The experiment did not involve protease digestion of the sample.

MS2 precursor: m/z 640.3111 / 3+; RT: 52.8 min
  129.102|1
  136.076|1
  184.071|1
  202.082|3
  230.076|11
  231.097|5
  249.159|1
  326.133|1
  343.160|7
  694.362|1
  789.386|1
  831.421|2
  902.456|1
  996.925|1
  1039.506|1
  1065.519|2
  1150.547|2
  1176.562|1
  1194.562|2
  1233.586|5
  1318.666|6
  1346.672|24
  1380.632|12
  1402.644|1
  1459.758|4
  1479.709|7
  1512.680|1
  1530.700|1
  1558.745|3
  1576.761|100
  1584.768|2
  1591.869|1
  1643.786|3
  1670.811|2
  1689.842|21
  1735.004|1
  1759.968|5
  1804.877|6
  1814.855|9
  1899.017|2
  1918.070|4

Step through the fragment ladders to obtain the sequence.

Precursor at m/z 640.3111 and 3+, hence neutral mass 1917.911 Da.

Reading from the C-terminal end, the y series starts at water plus a proton (19.018):
y2 231.097: +212.079 = a gap that may be D + P (this step gives no order)
y 694.362: +463.265 = a gap that this step does not resolve
y 831.421: +137.059 = H
y 902.456: +71.035 = A
y 1065.519: +163.063 = Y
y 1194.562: +129.043 = E
y 1380.632: +186.070 = W
y 1479.709: +99.077 = V
y 1576.761: +97.052 = P
y 1689.842: +113.081 = L/I
y 1804.877: +115.035 = D
Remainder from the last y ion to MH+: 114.04 = N

b series | from N-terminus | start H+ (1.007):
b2 230.076: +229.069 = a gap that may be D + N (this step gives no order)
b3 343.160: +113.084 = L/I

Reading, N- to C-terminus: NDLPVWEYAH[gap 463.265][gap 212.079] (unresolved stretches are given as masses). Any L could be I.

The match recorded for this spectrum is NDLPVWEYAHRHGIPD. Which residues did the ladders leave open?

463.265 = RHGI (calculated 463.266)
212.079 = PD (calculated 212.080)
The peptide's calculated mass is 1917.912 Da.

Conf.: 99%
Fragment ions:
imm(Y): 136.076
a2: 202.082
b2: 230.076
y2: 231.097
b3-NH3: 326.133
b3: 343.160
y6: 694.362
y7: 831.421
y8: 902.456
y9: 1065.519
y10: 1194.562
y11: 1380.632
y12: 1479.709
y13: 1576.761
b14-H2O: 1670.811
y14: 1689.842
y15: 1804.877